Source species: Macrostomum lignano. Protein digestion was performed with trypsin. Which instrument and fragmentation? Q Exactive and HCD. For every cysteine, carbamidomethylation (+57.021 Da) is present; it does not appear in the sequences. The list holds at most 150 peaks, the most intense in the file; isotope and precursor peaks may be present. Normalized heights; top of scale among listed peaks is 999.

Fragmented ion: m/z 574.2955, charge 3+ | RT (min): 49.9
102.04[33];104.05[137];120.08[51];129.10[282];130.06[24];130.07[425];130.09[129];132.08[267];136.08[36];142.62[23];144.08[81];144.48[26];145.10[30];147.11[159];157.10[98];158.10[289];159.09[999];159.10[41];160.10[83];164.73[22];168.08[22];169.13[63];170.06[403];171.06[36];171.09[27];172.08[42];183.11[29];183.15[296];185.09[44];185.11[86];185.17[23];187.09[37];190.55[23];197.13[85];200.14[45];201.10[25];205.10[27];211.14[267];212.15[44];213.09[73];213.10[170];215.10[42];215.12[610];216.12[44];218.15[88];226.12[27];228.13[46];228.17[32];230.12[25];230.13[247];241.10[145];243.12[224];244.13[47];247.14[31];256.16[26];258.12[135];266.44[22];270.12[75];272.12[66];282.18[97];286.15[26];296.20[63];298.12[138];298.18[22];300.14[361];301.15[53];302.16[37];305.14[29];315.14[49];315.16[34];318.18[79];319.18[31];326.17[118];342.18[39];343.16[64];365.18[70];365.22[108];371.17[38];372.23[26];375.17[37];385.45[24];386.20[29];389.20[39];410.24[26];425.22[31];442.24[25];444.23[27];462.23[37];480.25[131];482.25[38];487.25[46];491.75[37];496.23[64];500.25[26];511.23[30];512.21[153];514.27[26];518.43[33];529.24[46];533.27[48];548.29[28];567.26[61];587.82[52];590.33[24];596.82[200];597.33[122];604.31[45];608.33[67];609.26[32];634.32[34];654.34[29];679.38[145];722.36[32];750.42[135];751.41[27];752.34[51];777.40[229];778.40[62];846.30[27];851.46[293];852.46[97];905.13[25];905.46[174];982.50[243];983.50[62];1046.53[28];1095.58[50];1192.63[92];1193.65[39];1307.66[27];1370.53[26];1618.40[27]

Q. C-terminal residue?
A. K, lysine.

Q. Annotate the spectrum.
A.
* 147.11 = y1+
* 218.15 = y2+
* 365.22 = y3+
* 183.11 = y3++
* 480.25 = y4+
* 608.33 = y5+
* 679.38 = y6+
* 750.42 = y7+
* 851.46 = y8+
* 982.50 = y9+
* 491.75 = y9++
* 1095.58 = y10+
* 548.29 = y10++
* 1192.63 = y11+
* 596.82 = y11++
* 1307.66 = y12+
* 654.34 = y12++
* 258.12 = b2+
* 315.14 = b3+
* 529.24 = b5+
* 129.10 = y1-H2O+
* 130.09 = y1-NH3+
* 200.14 = y2-H2O+
* 462.23 = y4-H2O+
* 590.33 = y5-H2O+
* 587.82 = y11-H2O++
* 511.23 = b5-H2O+
* 230.13 = a2+
* 226.12 = internal-TAA-H2O
* 228.13 = internal-AGV
* 244.13 = internal-TAA
* 272.12 = internal-GVD
* 315.16 = internal-AKD
* 326.17 = internal-DPL
* 342.18 = internal-PLM
* 343.16 = internal-AGVD
* 372.23 = internal-TAAK
* 375.17 = internal-MTAA
* 514.27 = internal-PLMTA
* 104.05 = immonium M
* 120.08 = immonium F
* 159.09 = immonium W
* 160.10 = immonium W 13C
* 597.33 = y11++ 13C
* 852.46 = y8+ 13C
* 983.50 = y9+ 13C

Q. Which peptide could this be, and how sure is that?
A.
- WAGVDPLMTAAKDFAK (prob. 0.99)

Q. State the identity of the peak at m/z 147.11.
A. Peak at m/z 147.11, assigned y1+: the last residue (K), charge 1+.

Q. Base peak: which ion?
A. m/z 159.09 represents immonium W, namely the immonium ion of tryptophan.

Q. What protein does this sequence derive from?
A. VWFD domain-containing protein (A0A1I8H5S9), residues 1772 to 1787; the same sequence is also encoded elsewhere (other genes: 3).